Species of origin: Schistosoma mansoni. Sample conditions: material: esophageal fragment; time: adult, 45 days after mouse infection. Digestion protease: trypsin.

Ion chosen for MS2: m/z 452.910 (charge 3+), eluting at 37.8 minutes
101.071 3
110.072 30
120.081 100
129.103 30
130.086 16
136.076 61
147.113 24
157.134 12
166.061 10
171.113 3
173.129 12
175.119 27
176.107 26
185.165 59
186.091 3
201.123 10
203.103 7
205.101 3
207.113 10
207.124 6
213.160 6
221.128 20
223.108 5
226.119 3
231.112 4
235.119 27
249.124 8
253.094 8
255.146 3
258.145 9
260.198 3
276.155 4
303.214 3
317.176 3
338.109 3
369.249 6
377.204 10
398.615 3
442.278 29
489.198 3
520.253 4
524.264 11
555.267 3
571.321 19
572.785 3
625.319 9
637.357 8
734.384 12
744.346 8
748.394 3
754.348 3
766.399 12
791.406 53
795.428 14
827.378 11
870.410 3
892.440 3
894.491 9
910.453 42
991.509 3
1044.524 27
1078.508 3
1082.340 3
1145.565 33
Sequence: VIPHDGITFTEK
Match confidence: confident, 99%
Modifications: none; Calculated monoisotopic mass: 1355.7085 Da; Matched intensity: 40%; Bonds covered: 7 of 11; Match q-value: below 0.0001; Neutral mass: 1355.708 Da; Order not shown by the fragments: V1-I2, P3-H4, G6-I7, T8-F9
Peaks accounted for: 147.113 = y1, 276.155 = y2, 377.204 = y3, 625.319 = y5, 795.428 = y7, 910.453 = y8, 572.785 = y10²⁺, 213.160 = b2, 129.103 = y1-H2O, 130.086 = y1-NH3, 258.145 = y2-H2O, 892.440 = y8-H2O, 185.165 = a2, 520.253 = internal-PHDGI, 110.072 = imm H, 120.081 = imm F